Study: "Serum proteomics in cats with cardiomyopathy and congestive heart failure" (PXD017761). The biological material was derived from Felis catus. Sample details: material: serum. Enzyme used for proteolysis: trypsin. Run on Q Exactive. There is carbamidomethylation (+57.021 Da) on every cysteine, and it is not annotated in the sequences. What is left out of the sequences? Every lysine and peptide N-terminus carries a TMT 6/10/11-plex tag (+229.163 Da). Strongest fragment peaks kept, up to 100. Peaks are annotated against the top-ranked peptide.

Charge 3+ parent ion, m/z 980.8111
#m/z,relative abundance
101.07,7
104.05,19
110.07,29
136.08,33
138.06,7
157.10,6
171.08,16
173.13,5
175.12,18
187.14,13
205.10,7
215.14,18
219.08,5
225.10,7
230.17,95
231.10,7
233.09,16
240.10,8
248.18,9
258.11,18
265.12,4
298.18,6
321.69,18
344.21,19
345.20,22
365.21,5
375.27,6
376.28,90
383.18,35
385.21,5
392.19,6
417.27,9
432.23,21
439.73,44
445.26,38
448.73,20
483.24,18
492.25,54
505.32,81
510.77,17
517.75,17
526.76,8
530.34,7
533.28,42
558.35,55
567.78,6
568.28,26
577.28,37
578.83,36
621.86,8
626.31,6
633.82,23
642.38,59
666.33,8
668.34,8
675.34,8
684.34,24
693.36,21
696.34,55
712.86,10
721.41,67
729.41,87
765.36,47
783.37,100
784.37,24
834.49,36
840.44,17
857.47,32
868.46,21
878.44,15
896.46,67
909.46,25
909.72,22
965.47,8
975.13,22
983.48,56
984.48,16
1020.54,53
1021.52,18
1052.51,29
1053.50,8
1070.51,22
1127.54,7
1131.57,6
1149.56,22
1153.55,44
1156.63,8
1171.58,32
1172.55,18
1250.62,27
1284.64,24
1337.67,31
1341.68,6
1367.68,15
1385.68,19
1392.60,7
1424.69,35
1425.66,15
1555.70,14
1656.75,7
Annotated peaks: 101.07 immonium Q; 104.05 immonium M; 110.07 immonium H; 136.08 immonium Y; 187.14 internal TL-CO; 205.10 internal TM-CO; 215.14 internal TL; 219.08 internal MS; 225.10 internal SH; 230.17 intact tag; 231.10 internal TE; 233.09 internal TM; 265.12 internal TY; 321.69 y3++; 345.20 b1+; 365.21 y4++; 376.28 y1+; 432.23 b2+; 505.32 y2+; 510.77 y6++; 533.28 b3+; 642.38 y3+; 696.34 b4+; 712.86 y10++; 729.41 y4+; 765.36 b5-H2O+; 783.37 b5+; 840.44 y5-NH3+; 857.47 y5+; 868.46 a6+; 878.44 b6-H2O+; 896.46 b6+; 965.47 b7-H2O+; 975.13 parent-NH3+++; 983.48 b7+; 1020.54 y6+; 1052.51 b8-H2O+; 1070.51 b8+; 1131.57 y7-H2O+; 1149.56 y7+; 1153.55 b9-H2O+; 1171.58 b9+; 1250.62 y8+; 1284.64 b10+; 1337.67 y9+; 1367.68 b11-H2O+; 1385.68 b11+; 1424.69 y10+; 1555.70 y11+; 1656.75 y12+
Peptide: DSTYSLSSTLTMSSTEYQSHEK, high
Mods: only the fixed ones
Molecular formula: C119[13C]8H200N28[15N]2O47S
Error: +0.1 ppm
Explained intensity: 62%
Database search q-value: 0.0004
Order taken from the database: none